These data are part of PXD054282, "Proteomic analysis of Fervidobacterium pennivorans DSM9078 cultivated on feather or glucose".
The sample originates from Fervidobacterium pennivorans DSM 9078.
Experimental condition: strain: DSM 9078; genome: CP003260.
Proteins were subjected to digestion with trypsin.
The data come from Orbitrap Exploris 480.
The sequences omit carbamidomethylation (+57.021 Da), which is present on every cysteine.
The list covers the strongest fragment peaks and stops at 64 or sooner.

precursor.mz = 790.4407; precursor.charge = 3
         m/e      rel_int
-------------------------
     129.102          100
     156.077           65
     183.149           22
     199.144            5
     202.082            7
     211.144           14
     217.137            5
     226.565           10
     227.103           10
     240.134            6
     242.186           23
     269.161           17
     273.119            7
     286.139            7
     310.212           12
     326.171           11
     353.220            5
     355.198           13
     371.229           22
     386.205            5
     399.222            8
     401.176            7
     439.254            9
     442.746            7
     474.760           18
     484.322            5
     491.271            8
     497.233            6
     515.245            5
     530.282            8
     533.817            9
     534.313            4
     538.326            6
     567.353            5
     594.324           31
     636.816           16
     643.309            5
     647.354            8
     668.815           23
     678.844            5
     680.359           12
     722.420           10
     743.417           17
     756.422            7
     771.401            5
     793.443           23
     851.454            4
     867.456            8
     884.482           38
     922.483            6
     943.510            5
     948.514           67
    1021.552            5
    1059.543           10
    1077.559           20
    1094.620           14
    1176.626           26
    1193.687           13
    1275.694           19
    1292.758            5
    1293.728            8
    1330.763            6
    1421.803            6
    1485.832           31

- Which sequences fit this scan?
  1. LKEISNAQPIVVEPEKPVEIH	firm, 99%

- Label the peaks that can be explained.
  y8+ (948.51); y1+ (156.08); b8+ (884.48); y13+ (1485.83); y5+ (594.32); y10+ (1176.63); b2+ (242.19); b3+ (371.23); int PI-CO (183.15); y9+ (1077.56); y11+ (1275.69); y8++ (474.76); y13++ (743.42); y2+ (269.16); b10+ (1094.62); int PI (211.14); int PEK (355.20); b11+ (1193.69); int PIV (310.21); int PEKPVE (680.36); int VEP (326.17); y9-H2O+ (1059.54); int EP (227.10); y6+ (722.42); int PVEI (439.25); b8-NH3+ (867.46); b9++ (491.27); y9-H2O++ (530.28); int SN (202.08); b8++ (442.75); b7+ (756.42); int SNA (273.12); int SNAQ (401.18); y4-H2O++ (240.13); int PIVVE (538.33); b13+ (1421.80); b3-H2O+ (353.22); b12+ (1292.76); int VV (199.14); y17++ (943.51); int ISNA (386.21); y7+ (851.45)

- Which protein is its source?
  ABC-type multidrug transport system, ATPase and permease component (Ferpe_1356, H9UD40), residues 334 to 354.

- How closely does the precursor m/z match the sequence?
  Error in ppm: 0.0 (calculated m/z 790.4407).

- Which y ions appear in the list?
  y1, y2, y5, y6, y7, y8, y9, y10, y11, y13 and y17.